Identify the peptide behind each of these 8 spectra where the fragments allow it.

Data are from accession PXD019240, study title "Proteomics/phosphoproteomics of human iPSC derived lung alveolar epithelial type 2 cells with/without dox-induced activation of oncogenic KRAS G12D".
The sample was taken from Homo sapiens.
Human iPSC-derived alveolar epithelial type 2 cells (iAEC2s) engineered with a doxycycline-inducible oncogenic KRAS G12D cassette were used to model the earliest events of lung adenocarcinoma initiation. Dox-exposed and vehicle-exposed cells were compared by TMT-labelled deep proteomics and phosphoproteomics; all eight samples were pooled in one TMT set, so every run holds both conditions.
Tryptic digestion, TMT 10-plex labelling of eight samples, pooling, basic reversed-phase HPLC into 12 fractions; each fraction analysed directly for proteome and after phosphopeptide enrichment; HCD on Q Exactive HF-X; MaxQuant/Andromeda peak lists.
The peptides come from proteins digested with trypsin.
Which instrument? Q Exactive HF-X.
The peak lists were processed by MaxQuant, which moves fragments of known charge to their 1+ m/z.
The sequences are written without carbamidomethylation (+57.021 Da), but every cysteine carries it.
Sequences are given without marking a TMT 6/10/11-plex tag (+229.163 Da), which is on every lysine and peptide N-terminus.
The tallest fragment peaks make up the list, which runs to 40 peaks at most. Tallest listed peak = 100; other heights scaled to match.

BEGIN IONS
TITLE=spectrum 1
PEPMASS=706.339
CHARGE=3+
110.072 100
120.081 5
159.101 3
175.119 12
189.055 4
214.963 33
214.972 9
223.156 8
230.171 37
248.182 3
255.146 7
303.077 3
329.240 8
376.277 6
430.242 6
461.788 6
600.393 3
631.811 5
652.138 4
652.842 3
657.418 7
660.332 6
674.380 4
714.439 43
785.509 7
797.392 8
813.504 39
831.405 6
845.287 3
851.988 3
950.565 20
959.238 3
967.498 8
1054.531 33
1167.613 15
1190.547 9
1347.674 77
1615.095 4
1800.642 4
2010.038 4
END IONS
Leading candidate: none found

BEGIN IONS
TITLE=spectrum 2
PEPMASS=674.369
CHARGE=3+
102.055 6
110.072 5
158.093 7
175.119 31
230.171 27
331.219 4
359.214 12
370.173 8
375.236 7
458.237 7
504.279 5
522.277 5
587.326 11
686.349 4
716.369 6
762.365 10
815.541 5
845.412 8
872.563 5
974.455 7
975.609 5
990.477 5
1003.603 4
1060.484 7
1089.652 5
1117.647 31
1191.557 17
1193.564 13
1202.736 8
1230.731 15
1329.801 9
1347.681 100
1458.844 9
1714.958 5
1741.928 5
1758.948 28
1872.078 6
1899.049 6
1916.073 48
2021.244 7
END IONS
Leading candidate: none found

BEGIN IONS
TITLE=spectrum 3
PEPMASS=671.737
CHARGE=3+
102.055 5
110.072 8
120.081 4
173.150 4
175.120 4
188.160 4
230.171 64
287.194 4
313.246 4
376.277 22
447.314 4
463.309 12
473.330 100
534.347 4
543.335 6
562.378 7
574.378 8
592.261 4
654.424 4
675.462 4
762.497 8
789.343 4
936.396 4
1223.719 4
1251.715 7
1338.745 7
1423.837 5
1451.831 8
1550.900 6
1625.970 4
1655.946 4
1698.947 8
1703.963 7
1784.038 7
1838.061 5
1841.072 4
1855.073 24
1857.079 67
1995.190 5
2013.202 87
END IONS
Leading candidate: no confident match

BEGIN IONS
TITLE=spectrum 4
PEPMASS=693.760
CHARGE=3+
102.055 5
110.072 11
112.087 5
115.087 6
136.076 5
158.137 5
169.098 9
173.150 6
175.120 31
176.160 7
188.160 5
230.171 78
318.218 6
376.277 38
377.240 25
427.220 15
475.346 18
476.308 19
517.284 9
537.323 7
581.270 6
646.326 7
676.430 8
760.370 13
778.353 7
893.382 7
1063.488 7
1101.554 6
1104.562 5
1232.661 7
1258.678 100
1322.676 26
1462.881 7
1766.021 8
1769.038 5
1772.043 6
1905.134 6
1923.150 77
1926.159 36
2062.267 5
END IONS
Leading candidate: KKGAMEELEK [0.55]; alternatively anything else [0.45]
Fragment assignments: y1 at 376.277; immonium E at 102.055; whole tag at 230.171

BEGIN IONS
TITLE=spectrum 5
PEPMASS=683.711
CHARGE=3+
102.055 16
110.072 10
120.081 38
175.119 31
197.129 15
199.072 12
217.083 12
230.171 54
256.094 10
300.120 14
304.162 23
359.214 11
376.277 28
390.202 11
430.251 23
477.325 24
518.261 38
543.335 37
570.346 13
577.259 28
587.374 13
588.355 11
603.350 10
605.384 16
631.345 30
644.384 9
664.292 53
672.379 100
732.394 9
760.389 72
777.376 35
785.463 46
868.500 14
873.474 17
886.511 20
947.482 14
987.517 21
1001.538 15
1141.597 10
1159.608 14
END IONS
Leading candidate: EAAM(ox)EAEIKAARER [0.75]; alternatively anything else [0.25]
Fragment assignments: y1 at 175.119; y2 at 304.162; b1 at 359.214; b2 at 430.251; immonium E at 102.055; whole tag at 230.171

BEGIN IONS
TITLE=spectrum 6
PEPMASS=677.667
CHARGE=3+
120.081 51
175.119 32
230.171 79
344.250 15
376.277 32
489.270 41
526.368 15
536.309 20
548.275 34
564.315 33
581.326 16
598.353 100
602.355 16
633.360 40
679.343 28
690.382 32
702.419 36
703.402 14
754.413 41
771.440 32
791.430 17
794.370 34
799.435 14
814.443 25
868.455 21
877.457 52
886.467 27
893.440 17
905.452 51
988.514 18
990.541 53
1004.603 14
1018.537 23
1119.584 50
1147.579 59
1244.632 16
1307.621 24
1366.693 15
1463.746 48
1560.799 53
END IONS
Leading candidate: unknown

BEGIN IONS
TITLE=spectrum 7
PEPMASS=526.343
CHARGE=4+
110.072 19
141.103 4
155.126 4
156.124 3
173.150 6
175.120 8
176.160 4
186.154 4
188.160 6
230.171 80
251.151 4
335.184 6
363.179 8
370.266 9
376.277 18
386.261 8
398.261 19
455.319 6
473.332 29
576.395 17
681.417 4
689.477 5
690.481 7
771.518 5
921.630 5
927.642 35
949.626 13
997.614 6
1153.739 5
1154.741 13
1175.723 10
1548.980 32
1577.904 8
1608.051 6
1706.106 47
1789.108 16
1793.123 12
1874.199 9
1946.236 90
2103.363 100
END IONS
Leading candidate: unknown

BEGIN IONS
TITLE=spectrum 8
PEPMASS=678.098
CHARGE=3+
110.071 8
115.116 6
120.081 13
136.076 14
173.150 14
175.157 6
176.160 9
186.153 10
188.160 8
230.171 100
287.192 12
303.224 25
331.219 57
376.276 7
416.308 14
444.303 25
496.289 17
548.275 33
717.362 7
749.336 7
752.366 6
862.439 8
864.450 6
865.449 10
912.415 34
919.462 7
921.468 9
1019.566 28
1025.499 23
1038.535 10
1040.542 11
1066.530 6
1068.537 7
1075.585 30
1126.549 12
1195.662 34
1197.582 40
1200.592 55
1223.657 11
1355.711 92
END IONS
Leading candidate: unassigned